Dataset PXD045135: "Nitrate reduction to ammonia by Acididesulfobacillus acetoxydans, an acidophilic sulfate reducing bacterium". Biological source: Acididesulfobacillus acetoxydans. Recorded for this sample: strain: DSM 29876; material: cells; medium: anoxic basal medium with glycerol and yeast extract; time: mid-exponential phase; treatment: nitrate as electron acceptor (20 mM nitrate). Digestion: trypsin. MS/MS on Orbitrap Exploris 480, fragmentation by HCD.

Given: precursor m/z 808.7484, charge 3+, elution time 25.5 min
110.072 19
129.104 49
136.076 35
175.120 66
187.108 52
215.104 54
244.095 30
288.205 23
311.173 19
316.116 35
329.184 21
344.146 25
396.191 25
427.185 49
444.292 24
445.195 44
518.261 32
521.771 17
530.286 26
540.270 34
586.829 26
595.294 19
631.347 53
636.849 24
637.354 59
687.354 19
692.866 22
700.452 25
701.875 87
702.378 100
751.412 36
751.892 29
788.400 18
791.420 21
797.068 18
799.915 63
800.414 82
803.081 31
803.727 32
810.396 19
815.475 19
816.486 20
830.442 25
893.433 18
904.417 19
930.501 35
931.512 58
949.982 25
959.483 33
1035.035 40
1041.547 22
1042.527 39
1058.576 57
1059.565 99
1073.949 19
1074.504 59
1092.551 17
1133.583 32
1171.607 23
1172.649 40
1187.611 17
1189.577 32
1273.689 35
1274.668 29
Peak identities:
- y1+, 175.120
- y4+, 518.261
- y5+, 631.347
- y6+, 702.378
- y7+, 830.442
- y8+, 959.483
- y9+, 1074.504
- y10+, 1187.611
- b3+, 244.095
- b5-H2O+, 396.191
- b11-NH3+, 1133.583
- p-NH3+++, 803.081
- internal EVD, 344.146
- internal SIDE, 445.195
- H immonium, 110.072
First choice: EGGIGIIHKNMSIDEQALEVDR (90%)
Modifications: none
Molecular formula: C102H170N30O36S
Precursor mass error: +4.9 ppm
Matched intensity: 26%
Bond coverage: 9 of 21
Order not fixed by the main ion series: E1-G3, I4-S12, E19-D21